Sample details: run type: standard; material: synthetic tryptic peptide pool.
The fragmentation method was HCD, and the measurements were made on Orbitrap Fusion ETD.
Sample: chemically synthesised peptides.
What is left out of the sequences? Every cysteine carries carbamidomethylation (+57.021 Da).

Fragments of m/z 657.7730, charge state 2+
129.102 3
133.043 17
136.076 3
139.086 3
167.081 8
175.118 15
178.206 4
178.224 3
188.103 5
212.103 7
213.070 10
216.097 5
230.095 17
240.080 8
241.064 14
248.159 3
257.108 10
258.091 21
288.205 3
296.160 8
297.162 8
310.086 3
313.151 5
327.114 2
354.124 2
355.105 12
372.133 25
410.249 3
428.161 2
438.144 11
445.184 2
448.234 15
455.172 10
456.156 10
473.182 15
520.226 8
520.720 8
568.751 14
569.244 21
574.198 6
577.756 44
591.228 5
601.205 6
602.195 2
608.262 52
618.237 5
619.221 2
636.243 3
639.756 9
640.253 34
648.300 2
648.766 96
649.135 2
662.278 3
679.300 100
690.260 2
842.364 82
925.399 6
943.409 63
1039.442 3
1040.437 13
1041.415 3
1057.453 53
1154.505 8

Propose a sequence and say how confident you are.
1. CPNTYACCLR - secure

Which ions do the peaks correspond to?
133.04 = a1, 136.08 = immonium Y, 175.12 = y1, 188.10 = int NT-CO, 212.10 = int PN, 216.10 = int NT, 230.10 = a2, 240.08 = b2-H2O, 258.09 = b2, 288.21 = y2, 313.15 = int PNT, 354.12 = b3-H2O, 355.11 = b3-NH3, 372.13 = b3, 445.18 = a4, 448.23 = y3, 455.17 = b4-H2O, 456.16 = b4-NH3, 473.18 = b4, 520.23 = y8-H2O++, 520.72 = y8-NH3++, 568.75 = y9-H2O++, 569.24 = y9-NH3++, 577.76 = y9++, 608.26 = y4, 618.24 = b5-H2O, 619.22 = b5-NH3, 636.24 = b5, 648.77 = precursor-H2O++, 662.28 = y5-NH3, 679.30 = y5, 690.26 = b6-NH3, 842.36 = y6, 925.40 = y7-H2O, 943.41 = y7, 1039.44 = y8-H2O, 1040.44 = y8-NH3, 1057.45 = y8, 1154.51 = y9

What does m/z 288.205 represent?
Identity of m/z 288.205: y2 - the last 2 residues (LR), charge 1+.

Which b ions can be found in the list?
b2, b3, b4 and b5.

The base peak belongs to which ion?
That's y5 at m/z 679.300, in other words the last 5 residues (ACCLR), charge 1+.

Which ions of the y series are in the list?
y1, y2, y3, y4, y5, y6, y7, y8 and y9.